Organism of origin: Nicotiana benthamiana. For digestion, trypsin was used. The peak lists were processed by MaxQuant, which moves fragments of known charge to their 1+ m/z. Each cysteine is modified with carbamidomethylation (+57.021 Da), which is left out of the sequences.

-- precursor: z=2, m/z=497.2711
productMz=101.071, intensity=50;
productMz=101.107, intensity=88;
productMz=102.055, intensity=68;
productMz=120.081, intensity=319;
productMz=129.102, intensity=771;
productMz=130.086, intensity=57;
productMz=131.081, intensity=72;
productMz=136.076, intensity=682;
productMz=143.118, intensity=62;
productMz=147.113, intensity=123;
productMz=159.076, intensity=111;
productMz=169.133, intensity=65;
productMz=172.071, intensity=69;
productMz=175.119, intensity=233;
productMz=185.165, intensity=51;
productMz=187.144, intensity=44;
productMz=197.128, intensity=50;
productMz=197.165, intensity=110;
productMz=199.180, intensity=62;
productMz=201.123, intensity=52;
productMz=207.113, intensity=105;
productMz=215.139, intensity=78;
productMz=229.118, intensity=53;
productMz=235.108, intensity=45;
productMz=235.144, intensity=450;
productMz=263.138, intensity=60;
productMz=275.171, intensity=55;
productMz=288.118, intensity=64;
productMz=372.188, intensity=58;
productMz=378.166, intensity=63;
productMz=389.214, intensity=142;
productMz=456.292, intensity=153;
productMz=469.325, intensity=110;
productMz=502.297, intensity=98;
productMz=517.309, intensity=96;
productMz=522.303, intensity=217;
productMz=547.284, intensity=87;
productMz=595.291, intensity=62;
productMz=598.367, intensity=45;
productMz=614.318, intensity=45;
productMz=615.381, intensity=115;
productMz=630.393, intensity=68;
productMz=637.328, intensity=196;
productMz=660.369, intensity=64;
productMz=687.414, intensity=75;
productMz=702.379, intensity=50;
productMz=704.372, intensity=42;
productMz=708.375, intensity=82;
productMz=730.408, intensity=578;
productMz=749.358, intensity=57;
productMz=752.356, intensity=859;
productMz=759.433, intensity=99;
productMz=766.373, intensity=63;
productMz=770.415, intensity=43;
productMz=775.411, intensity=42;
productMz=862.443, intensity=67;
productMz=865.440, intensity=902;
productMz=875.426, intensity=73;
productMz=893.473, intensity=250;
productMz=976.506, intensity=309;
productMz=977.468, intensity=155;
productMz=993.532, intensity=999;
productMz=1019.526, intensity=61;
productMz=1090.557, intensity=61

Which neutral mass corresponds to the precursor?
First m/z − 1.00728, then × 2: 992.528 Da.

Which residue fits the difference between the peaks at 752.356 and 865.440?
Subtraction gives 113.084, which matches the residue mass of leucine or isoleucine (L/I) (113.084).

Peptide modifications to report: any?
None to report.

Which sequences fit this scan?
1) KLDDSLFR 0.98

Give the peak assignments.
mz,ion
175.119,y1+
522.303,y4+
637.328,y5+
752.356,y6+
865.440,y7+
101.107,a1+
993.532,p+
120.081,imm F